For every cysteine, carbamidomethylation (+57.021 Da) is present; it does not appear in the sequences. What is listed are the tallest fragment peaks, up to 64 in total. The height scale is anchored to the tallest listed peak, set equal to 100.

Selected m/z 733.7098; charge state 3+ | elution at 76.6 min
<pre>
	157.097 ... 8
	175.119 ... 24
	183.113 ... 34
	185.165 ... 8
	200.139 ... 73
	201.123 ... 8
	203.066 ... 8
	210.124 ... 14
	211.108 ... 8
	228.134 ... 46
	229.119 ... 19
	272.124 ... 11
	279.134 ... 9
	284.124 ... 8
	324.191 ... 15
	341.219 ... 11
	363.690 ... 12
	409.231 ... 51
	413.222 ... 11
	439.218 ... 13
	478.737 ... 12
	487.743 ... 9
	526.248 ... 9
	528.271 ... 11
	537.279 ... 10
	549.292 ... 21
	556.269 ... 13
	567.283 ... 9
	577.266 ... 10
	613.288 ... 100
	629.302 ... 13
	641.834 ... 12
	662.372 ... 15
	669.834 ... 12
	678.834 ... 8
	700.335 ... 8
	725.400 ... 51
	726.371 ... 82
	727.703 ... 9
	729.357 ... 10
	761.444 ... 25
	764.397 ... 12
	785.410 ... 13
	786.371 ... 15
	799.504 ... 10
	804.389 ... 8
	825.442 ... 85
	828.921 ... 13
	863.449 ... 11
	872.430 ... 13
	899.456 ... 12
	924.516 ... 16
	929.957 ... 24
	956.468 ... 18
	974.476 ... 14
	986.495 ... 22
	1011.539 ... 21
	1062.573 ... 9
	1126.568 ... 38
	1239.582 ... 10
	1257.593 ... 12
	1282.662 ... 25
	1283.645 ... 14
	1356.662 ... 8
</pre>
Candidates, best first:
- QVIDSSSSLGVDSVVIGM[Oxidation]PHR (confidence 0.99)
Precursor error: +3.4 ppm | Intensity explained: 80% | Bond coverage: 16 of 20 | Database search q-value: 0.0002 | Species: Pristionchus pacificus | Order not shown by the fragments: Q1-V2, S7-L9, P19-H20
Ions assigned: 157.10 -> GV internal | 175.12 -> y1 | 183.11 -> SL-H2O internal | 200.14 -> a2 | 201.12 -> SL internal | 203.07 -> DS internal | 210.12 -> b2-H2O | 211.11 -> b2-NH3 | 228.13 -> b2 | 229.12 -> ID internal | 272.12 -> GVD internal | 324.19 -> b3-NH3 | 341.22 -> b3 | 363.69 -> y6^2 | 409.23 -> y3 | 413.22 -> y7^2 | 439.22 -> b4-NH3 | 526.25 -> b5-NH3 | 549.29 -> y5-CH4SO | 556.27 -> y4 | 613.29 -> y5 | 641.83 -> y12^2 | 662.37 -> y6-CH4SO | 726.37 -> y6 | 727.70 -> prec-H2O^3 | 761.44 -> y7-CH4SO | 785.41 -> y15^2 | 786.37 -> b8-H2O | 825.44 -> y7 | 828.92 -> y16^2 | 872.43 -> y17^2 | 899.46 -> b9-H2O | 924.52 -> y8 | 929.96 -> y18^2 | 956.47 -> b10-H2O | 974.48 -> b10 | 986.50 -> y19^2 | 1011.54 -> y9 | 1062.57 -> y10-CH4SO | 1126.57 -> y10 | 1257.59 -> b13-H2O | 1282.66 -> y12 | 1356.66 -> b14-H2O

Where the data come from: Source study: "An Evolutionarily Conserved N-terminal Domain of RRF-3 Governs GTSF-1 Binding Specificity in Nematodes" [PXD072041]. Organisms in this study: Caenorhabditis briggsae and Pristionchus pacificus. Sample conditions: material: whole animals (gravid adults); genotype: wild type; treatment: IgG control (rabbit IgG); time: adult; extract: immunoprecipitation. Digestion: trypsin. Mass spectrometer Q Exactive Plus, fragmentation HCD.